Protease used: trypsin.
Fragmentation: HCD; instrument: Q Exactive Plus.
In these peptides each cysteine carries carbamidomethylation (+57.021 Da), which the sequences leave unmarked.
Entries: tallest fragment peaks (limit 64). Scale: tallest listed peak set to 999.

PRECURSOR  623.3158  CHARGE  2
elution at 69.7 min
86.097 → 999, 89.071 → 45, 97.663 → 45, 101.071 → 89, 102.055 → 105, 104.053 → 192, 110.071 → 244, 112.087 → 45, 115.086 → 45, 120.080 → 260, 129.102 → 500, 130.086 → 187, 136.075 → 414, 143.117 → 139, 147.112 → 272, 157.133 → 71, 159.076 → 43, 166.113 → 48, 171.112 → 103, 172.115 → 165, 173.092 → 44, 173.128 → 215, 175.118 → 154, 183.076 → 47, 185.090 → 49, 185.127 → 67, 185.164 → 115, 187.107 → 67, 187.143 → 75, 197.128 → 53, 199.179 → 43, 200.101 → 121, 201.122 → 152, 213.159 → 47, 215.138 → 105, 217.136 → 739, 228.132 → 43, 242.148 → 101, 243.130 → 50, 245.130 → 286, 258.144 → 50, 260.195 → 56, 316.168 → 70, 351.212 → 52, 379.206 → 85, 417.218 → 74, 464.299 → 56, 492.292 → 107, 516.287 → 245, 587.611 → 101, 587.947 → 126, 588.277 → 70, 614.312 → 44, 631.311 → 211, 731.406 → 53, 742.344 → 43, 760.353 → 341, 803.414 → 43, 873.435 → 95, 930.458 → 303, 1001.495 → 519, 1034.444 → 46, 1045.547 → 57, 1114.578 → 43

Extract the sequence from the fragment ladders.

Precursor: m/z 623.3158; charge: 2+; neutral mass: 1244.617 Da.

Reading from the C-terminal end, the y series starts at water plus a proton (19.018):
y1 175.118: +156.100 = R
y? 417.218: +242.100 = a gap that could be N + Q
y? 516.287: +99.069 = V
y? 631.311: +115.024 = D
y? 760.353: +129.042 = E
y? 873.435: +113.082 = L/I
y? 930.458: +57.023 = G
y? 1001.495: +71.037 = A
y? 1114.578: +113.083 = L/I
Step from the final y ion to the whole peptide (MH+): 131.05 = M

b ions, from the N-terminus, starting at a proton (1.007):
b2 245.130: +244.123 = a gap that could be F + P, or L/I + M
b3 316.168: +71.038 = A

The steps fix MLAGLEDV{242.100}R, where a mass stands for residues that they leave open. L is written for L/I.

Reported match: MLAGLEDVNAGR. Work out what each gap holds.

The gap of 242.100 is NAG, calculated 242.102.
Total: 1244.618 Da calculated, 1244.617 Da from the precursor.

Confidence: 99%
Peaks accounted for:
175.118  y1
417.218  y4
516.287  y5
631.311  y6
760.353  y7
873.435  y8
930.458  y9
1001.495  y10
1114.578  y11
245.130  b2
316.168  b3
742.344  y7-H2O
217.136  a2
614.312  prec-H2O(2+)
143.117  int(GL-CO)
157.133  int(LA-CO)
171.112  int(GL)
185.127  int(LA)
242.148  int(LAG)
86.097  immonium L/I
102.055  immonium E
104.053  immonium M
112.087  immonium R-NH3